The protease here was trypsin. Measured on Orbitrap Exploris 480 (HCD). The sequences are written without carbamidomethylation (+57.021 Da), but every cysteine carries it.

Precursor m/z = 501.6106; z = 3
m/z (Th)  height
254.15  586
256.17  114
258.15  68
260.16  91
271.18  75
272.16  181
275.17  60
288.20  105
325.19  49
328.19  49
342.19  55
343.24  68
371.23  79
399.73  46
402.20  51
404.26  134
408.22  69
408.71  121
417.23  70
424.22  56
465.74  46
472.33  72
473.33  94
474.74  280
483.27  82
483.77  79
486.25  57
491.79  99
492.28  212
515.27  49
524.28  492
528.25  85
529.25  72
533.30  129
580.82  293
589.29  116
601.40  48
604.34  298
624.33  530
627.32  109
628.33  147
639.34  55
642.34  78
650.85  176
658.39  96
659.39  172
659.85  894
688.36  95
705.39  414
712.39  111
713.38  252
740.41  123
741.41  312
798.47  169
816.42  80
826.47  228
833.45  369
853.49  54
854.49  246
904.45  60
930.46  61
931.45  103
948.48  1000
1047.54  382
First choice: ALASLVDQTAETKR
Confidence: confident, 99%
Mods: none | Formula: C63H111N19O23 | Precursor error: -0.0 ppm | Explained intensity: 65% | Bond coverage: 10 of 13 | Order taken from the database: A1-L2, T12-R14
Peak annotations: 254.15 -> internal-LAS-H2O, 256.17 -> b(3), 272.16 -> internal-LAS, 325.19 -> b(4)-H2O, 328.19 -> internal-LVD, 371.23 -> internal-ASLV, 404.26 -> y(3), 408.22 -> y(7)-H2O²⁺, 408.71 -> y(7)-NH3²⁺, 417.23 -> y(7)²⁺, 465.74 -> y(8)-H2O²⁺, 474.74 -> y(8)²⁺, 515.27 -> y(9)-H2O²⁺, 524.28 -> y(9)²⁺, 533.30 -> y(4), 580.82 -> y(10)²⁺, 604.34 -> y(5), 624.33 -> y(11)²⁺, 650.85 -> y(12)-H2O²⁺, 659.85 -> y(12)²⁺, 688.36 -> y(6)-NH3, 705.39 -> y(6), 816.42 -> y(7)-NH3, 833.45 -> y(7), 930.46 -> y(8)-H2O, 931.45 -> y(8)-NH3, 948.48 -> y(8), 1047.54 -> y(9)